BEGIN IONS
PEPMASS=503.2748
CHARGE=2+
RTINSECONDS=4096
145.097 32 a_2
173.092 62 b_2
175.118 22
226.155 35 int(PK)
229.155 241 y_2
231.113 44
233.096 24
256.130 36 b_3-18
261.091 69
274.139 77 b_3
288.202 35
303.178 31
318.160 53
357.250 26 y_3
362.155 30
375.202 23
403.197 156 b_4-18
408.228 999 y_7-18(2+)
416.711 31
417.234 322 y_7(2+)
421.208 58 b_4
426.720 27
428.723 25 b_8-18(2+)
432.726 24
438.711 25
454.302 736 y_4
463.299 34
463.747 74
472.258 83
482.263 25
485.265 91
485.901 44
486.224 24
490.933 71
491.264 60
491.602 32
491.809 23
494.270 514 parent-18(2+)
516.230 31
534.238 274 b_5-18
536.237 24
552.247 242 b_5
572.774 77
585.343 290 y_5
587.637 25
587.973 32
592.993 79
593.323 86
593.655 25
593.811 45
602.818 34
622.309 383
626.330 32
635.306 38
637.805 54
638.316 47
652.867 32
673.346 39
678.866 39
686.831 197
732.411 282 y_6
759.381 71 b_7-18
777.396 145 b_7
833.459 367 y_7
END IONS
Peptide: TATFMPKPL (prob. 99%)
PTMs: none
Calculated mass: 1004.5365 Da
Precursor error: -1.4 ppm
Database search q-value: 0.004
Observed mass: 1004.535 Da
Order taken from the database: T1-A2, P8-L9

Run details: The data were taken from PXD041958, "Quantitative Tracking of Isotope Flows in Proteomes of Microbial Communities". The sample: organism: acid mine drainage microbial community; material: biofilm; time: time point 0; setting: laboratory bioreactor, 40 °C, aerobic. For digestion, trypsin was used. Precursors were fragmented using CID; instrument: LTQ Orbitrap Velos.